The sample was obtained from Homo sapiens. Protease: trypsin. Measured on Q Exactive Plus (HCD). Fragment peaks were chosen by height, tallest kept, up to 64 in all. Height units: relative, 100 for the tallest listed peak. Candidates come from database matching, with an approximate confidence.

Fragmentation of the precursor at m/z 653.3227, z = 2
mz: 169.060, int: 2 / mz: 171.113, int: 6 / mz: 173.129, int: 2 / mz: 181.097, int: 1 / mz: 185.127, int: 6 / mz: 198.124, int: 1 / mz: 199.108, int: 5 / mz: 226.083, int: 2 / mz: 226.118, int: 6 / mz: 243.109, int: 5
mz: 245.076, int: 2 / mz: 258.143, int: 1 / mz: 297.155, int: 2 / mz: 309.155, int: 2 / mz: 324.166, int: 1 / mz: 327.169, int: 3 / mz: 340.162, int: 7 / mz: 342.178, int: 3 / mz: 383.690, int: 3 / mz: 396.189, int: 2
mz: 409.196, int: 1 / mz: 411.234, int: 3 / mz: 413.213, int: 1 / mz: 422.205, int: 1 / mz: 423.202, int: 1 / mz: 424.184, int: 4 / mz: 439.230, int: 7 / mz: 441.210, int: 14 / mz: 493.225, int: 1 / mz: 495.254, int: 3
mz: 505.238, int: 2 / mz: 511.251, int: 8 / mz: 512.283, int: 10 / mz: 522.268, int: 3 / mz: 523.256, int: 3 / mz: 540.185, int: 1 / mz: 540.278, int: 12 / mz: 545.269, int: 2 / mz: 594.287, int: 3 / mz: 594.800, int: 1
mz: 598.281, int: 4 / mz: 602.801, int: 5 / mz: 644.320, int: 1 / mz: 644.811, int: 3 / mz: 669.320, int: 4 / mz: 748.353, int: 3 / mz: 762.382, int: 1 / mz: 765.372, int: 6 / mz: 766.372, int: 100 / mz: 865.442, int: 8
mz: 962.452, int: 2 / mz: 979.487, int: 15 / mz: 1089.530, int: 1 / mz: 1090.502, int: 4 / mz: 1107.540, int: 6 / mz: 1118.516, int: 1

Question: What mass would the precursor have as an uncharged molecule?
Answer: Using (m/z − 1.00728) × 2, the mass is 1304.631 Da.

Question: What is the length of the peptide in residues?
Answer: Residues: 13.

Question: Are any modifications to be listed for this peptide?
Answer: Yes, the peptide bears a heavy SILAC label on R13.

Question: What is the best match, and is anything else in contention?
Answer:
1) TPQNVPASPGGDR(+10.01) [0.99]

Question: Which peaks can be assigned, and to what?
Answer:
ion	m/z
y1	185.13
y5	511.25
y6	598.28
y7	669.32
y8	766.37
y8²⁺	383.69
y9	865.44
y10	979.49
y11	1107.54
y12²⁺	602.80
b2	199.11
b3	327.17
b4	441.21
b5	540.28
y4-H2O	396.19
y10-NH3	962.45
y11-H2O	1089.53
y11-H2O²⁺	545.27
y12-NH3²⁺	594.29
b2-H2O	181.10
b3-H2O	309.16
b4-H2O	423.20
b4-NH3	424.18
b5-H2O	522.27
b5-NH3	523.26
a2	171.11
a4	413.21
a5	512.28
prec-H2O²⁺	644.32
prec-NH3²⁺	644.81
int(PQ-CO)	198.12
int(PQ)	226.12
int(QN)	243.11
int(PQN)	340.16
int(QNV)	342.18
int(PQNV)	439.23